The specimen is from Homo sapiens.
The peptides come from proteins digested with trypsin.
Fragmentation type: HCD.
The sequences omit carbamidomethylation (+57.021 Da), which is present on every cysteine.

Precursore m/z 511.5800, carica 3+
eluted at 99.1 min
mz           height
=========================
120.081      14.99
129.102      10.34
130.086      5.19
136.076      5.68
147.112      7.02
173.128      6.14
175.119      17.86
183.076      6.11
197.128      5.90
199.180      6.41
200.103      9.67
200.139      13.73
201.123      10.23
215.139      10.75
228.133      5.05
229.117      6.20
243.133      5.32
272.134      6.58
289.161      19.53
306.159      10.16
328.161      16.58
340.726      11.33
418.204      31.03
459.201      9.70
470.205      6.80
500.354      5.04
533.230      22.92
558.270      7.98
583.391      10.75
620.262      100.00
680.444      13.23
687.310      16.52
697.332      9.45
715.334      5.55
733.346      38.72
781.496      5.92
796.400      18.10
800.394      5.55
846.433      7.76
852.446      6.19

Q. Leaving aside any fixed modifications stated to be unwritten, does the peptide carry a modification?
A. No modification to report.

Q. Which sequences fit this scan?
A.
  AQQMVEILSDENR	99%

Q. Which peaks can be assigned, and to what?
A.
  175.119 y1
  289.161 y2
  418.204 y3
  533.230 y4
  620.262 y5
  733.346 y6
  846.433 y7
  200.103 b2
  328.161 b3
  459.201 b4
  558.270 b5
  687.310 b6
  800.394 b7
  272.134 y2-NH3
  715.334 y6-H2O
  183.076 b2-NH3
  173.128 internal LS-CO
  201.123 internal LS
  215.139 internal EI-CO
  229.117 internal VE
  243.133 internal EI

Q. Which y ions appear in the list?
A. y1, y2, y3, y4, y5, y6 and y7.

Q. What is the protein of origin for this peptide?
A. Angiomotin (AMOT, Q4VCS5), residues 434 to 446.